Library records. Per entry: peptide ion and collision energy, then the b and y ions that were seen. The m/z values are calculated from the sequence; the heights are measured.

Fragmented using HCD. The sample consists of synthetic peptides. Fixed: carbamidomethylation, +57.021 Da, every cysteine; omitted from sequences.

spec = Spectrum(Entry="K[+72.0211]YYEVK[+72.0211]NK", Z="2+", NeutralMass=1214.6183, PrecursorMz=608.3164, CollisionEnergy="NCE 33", mz_array=[147.113,261.156,364.187,461.272,527.250,560.340,656.293,689.383,755.361,852.446,1015.509], intensity_array=[1.00,0.12,0.10,0.19,0.08,0.10,0.03,0.11,0.06,0.35,0.18], assignment=["y1","y2","b2","y3","b3","y4","b4","y5","b5","y6","y7"])

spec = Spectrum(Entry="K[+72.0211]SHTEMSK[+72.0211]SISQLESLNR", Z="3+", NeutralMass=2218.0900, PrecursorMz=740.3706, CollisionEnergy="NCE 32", mz_array=[175.119,288.155,289.162,309.664,402.246,425.214,473.751,489.278,526.262,530.293,537.250,580.766,618.321,637.308,655.305,673.867,731.405,786.345,801.396,859.463,865.917,873.377,909.433,946.495,1059.579,1073.493,1146.611,1160.525,1360.641], intensity_array=[1.00,0.10,0.16,0.04,0.20,0.12,0.03,0.33,0.12,0.03,0.05,0.20,0.51,0.22,0.19,0.01,0.72,0.33,0.09,0.36,0.03,0.25,0.10,0.85,0.05,0.16,0.17,0.19,0.08], assignment=["y1","b2","y2","y5 2+","y3","b3","y8 2+","y4","b4","y9 2+","b8 2+","b9 2+","y5","b10 2+","b5","y11 2+","y6","b6","b13 2+","y7","b14 2+","b7","b15 2+","y8","y9","b8","y10","b9","b11"])

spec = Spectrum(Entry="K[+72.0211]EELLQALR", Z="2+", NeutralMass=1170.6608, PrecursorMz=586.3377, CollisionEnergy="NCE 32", mz_array=[175.119,288.203,330.166,359.240,459.209,487.299,572.293,600.383,685.377,713.467,813.435,842.509,884.472,971.552], intensity_array=[0.27,1.00,0.51,0.08,0.36,0.13,0.09,0.17,0.02,0.11,0.01,0.58,0.02,0.16], assignment=["y1","y2","b2","y3","b3","y4","b4","y5","b5","y6","b6","y7","b7","y8"])

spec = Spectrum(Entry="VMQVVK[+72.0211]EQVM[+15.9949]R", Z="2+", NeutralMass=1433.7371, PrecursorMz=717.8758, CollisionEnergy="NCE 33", mz_array=[175.119,231.116,322.154,359.175,421.223,439.724,458.243,489.258,549.281,557.302,557.312,602.821,678.324,757.428,878.440,886.470,977.508,1014.529,1076.577,1204.635], intensity_array=[0.23,0.27,0.15,1.00,0.11,0.06,0.30,0.03,0.24,0.04,0.04,0.02,0.48,0.03,0.77,0.03,0.84,0.02,0.55,0.25], assignment=["y1","b2","y2","b3","y3","y6 2+","b4","y7 2+","y4","b9 2+","b5","y9 2+","y5","b6","y6","b7","y7","b8","y8","y9"])

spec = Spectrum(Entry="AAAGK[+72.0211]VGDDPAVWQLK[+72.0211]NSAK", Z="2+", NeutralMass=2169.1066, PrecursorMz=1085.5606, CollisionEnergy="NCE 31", mz_array=[143.081,147.113,214.119,218.150,271.140,305.182,419.225,471.256,570.325,619.341,627.346,657.364,732.425,742.373,776.394,857.400,860.484,954.453,976.989,979.005,1014.523,1046.563,1124.558,1145.631,1310.638,1313.721,1428.748,1543.775,1600.797,1699.865], intensity_array=[0.10,0.17,0.23,0.14,0.10,0.18,0.38,1.00,0.72,0.41,0.18,0.08,0.24,0.09,0.05,0.21,0.26,0.19,0.07,0.09,0.24,0.50,0.02,0.13,0.15,0.60,0.33,0.07,0.82,0.58], assignment=["b2","y1","b3","y2","b4","y3","y4","b5","b6","y5","b7","y11 2+","y6","b8","b15 2+","b9","y7","b10","b18 2+","y17 2+","y18 2+","y8","b12","y9","b13","y11","y12","y13","y14","y15"])

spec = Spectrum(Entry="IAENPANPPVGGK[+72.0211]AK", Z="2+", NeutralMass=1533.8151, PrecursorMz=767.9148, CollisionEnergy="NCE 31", mz_array=[147.113,185.128,218.150,413.245,418.266,428.214,532.309,554.311,596.304,659.344,694.862,710.347,728.430,825.483,939.526,1010.563,1107.616,1317.680,1388.717], intensity_array=[0.37,0.19,0.14,0.09,0.01,0.20,0.14,0.06,0.03,0.04,0.03,0.06,0.14,1.00,0.11,0.03,0.21,0.02,0.10], assignment=["y1","b2","y2","y8 2+","y3","b4","y5","y11 2+","b6","b13 2+","b14 2+","b7","y7","y8","y9","y10","y11","b13","b14"])

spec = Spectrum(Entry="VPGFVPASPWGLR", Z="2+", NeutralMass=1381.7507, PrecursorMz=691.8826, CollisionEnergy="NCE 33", mz_array=[175.119,197.128,254.150,345.224,401.218,628.357,715.389,786.426,883.478,982.547,1129.615,1186.637,1283.690], intensity_array=[0.15,0.40,0.09,0.04,0.23,0.04,0.06,0.03,1.00,0.11,0.03,0.15,0.03], assignment=["y1","b2","b3","y3","b4","y5","y6","y7","y8","y9","y10","y11","y12"])

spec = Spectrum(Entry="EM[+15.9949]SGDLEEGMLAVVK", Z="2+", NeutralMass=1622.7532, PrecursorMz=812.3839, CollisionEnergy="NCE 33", mz_array=[147.113,246.181,277.085,345.250,364.117,416.287,421.139,529.371,536.166,649.250,660.411,717.433,846.475,975.518,1088.602,1095.397,1203.629,1260.650,1347.682], intensity_array=[0.67,0.77,0.57,0.54,0.05,0.75,0.05,0.38,0.07,0.06,0.12,0.79,0.92,1.00,0.64,0.06,0.22,0.31,0.66], assignment=["y1","y2","b2","y3","b3","y4","b4","y5","b5","b6","y6","y7","y8","y9","y10","b10","y11","y12","y13"])

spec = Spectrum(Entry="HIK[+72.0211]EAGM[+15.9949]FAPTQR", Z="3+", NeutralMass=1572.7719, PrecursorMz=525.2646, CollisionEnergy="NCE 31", mz_array=[175.119,202.616,251.143,286.661,290.658,303.178,326.177,354.687,360.195,404.225,428.205,433.713,451.266,462.224,501.278,537.258,562.264,572.315,580.309,651.346,708.367,719.383,855.403,866.419,1002.471,1073.508], intensity_array=[0.20,0.01,0.32,0.01,0.01,0.05,0.07,0.07,0.02,0.03,0.16,0.01,0.02,0.06,1.00,0.01,0.03,0.20,0.05,0.05,0.37,0.21,0.32,0.18,0.04,0.02], assignment=["y1","y3 2+","y4 2+","y5 2+","b4 2+","y2","b5 2+","b6 2+","y6 2+","y3","b7 2+","y7 2+","b3","y8 2+","y4","b9 2+","y10 2+","y5","b4","b5","b6","y6","b7","y7","b8","b9"])

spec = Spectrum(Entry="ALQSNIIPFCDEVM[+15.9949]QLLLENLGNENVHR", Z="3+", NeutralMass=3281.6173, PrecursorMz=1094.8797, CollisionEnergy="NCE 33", mz_array=[175.119,185.128,312.178,313.187,400.219,411.246,514.262,525.289,627.346,654.332,740.430,768.375,825.396,938.480,1052.523,1181.566,1294.650,1407.734,1520.818,1648.877,1795.912], intensity_array=[0.47,0.33,0.35,0.44,0.13,0.14,0.28,0.26,0.77,0.11,0.16,0.18,0.84,0.29,0.83,0.85,1.00,0.74,0.30,0.18,0.09], assignment=["y1","b2","y2","b3","b4","y3","b5","y4","b6","y5","b7","y6","y7","y8","y9","y10","y11","y12","y13","y14","y15"])

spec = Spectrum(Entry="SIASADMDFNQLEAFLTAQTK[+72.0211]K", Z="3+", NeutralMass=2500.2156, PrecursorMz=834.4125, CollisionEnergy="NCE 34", mz_array=[147.113,201.123,272.160,347.229,448.277,576.335,647.372,748.420,861.504,1008.572,1079.609,1180.494,1208.652], intensity_array=[0.48,0.77,0.38,0.28,0.69,0.25,0.52,1.00,0.62,0.40,0.42,0.19,0.39], assignment=["y1","b2","b3","y2","y3","y4","y5","y6","y7","y8","y9","b11","y10"])

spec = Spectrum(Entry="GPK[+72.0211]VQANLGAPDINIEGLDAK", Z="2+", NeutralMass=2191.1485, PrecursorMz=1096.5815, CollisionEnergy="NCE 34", mz_array=[147.113,155.081,218.150,333.177,355.198,454.266,503.282,632.325,653.362,745.409,859.452,972.536,1184.616,1312.674], intensity_array=[0.16,0.07,0.16,0.09,1.00,0.13,0.24,0.15,0.05,0.09,0.09,0.13,0.32,0.15], assignment=["y1","b2","y2","y3","b3","b4","y5","y6","b6","y7","y8","y9","y11","y13"])

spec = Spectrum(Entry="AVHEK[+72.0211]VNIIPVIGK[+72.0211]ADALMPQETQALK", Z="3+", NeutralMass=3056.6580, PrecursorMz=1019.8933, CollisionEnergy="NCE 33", mz_array=[147.113,171.113,219.111,260.197,308.172,331.234,425.725,437.214,457.751,459.293,482.267,538.809,560.340,587.335,636.869,637.330,689.383,736.399,817.441,850.442,914.494,950.531,963.526,1045.535,1076.610,1158.619,1229.656,1272.731,1344.683,1385.815,1415.720,1442.837,1672.857], intensity_array=[0.15,0.03,0.05,0.03,0.04,0.04,0.02,0.09,0.05,0.06,0.08,0.04,0.13,0.03,0.03,0.11,0.07,0.22,0.03,0.28,1.00,0.03,0.53,0.38,0.78,0.14,0.10,0.09,0.13,0.08,0.12,0.05,0.09], assignment=["y1","b2","b4 2+","y2","b3","y3","b7 2+","b4","y8 2+","y4","b8 2+","b9 2+","y5","b10 2+","b11 2+","b5","y6","b6","y7","b7","y8","b17 2+","b8","y9","b9","y10","y11","b11","y12","b12","y13","b13","y15"])